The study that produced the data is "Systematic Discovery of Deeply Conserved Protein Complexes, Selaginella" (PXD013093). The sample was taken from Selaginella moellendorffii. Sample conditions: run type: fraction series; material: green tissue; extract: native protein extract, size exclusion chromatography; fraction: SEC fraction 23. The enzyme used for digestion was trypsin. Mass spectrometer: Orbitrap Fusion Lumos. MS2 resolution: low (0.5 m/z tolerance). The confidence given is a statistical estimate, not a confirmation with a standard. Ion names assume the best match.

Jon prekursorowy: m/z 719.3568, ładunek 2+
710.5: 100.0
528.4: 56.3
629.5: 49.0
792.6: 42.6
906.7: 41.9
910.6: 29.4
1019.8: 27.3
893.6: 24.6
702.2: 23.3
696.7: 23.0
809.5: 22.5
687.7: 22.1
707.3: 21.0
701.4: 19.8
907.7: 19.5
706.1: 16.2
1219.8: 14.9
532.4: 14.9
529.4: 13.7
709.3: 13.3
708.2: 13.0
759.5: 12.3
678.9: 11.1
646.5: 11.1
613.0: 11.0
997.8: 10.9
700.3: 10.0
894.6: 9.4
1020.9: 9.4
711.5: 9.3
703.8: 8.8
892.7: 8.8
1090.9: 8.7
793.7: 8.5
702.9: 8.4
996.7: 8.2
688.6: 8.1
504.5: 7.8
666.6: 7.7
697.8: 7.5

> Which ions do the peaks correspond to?
528.4  y5+
629.5  y6+ +T
792.6  y7+ +Y
906.7  y8+ +N
1019.8  y9+ +L
1090.9  y10+ +A
1219.8  y11+ +E
532.4  b5+
646.5  b6+ +N
809.5  b7+ +Y
910.6  b8+ +T
893.6  b8-NH3+
504.5  a5+
710.5  parent-H2O++
529.4  y5+ iso1
793.7  y7+ iso1
894.6  b8-NH3+ iso1
907.7  y8+ iso1
1020.9  y9+ iso1

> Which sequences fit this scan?
AM(ox)EALNYTPINGK
Assignment confidence: 99%

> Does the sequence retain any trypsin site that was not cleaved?
Zero missed sites.

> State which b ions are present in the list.
b5, b6, b7 and b8.

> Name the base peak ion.
m/z 710.5 corresponds to parent-H2O++, i.e. the whole peptide after loss of water.

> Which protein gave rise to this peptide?
Polyadenylate-binding protein (SELMODRAFT_168822, D8R7Q0), residues 95 to 107 (shared; other genes: 1).